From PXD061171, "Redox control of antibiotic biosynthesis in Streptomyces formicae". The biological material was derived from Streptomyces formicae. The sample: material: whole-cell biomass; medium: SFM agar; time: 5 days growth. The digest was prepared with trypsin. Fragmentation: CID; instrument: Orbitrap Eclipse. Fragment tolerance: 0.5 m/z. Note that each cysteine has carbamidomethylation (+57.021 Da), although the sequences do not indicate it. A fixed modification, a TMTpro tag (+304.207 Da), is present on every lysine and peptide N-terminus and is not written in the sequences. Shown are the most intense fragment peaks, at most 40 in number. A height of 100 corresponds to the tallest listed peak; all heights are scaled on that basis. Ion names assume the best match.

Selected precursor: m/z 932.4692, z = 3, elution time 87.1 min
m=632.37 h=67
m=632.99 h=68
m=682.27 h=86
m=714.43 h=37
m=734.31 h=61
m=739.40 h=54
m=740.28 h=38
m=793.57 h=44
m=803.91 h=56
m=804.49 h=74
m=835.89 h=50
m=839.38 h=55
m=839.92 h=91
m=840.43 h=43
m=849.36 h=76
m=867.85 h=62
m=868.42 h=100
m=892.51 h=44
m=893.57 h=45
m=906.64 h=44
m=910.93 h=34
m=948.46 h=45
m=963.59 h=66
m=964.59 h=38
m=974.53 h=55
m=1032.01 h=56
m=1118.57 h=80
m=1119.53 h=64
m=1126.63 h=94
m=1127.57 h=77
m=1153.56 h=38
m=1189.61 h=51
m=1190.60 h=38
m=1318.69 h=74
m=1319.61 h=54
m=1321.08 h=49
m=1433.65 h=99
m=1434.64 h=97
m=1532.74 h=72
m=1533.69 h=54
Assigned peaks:
b13^2+	868.42
y13	1433.65
y13 M+1	1434.64
b7	1126.63
b12^2+	839.92
y10	1118.57
b7 M+1	1127.57
y7	849.36
y12	1318.69
y14	1532.74
b8^2+	632.37
b6	963.59
y10 M+1	1119.53
y6	734.31
b16^2+	1032.01
b11^2+	803.91
y14 M+1	1533.69
y12 M+1	1319.61
b10^2+ or y20^3+	739.40
y11	1189.61
y15^2+	835.89
y8	948.46
b4	793.57
b5	892.51
b6 M+1	964.59
y11 M+1	1190.60
Top hit: QFNVVAYHVDEAGLVDMAEVER - 99%
Modified residues: only the fixed ones
Monoisotopic mass: 2794.3921 Da
Error: -2.3 ppm
Share of listed intensity explained: 70%
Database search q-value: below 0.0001
Taxon: Streptomyces formicae
Residues the ladder does not order: Q1-V4, M17-R22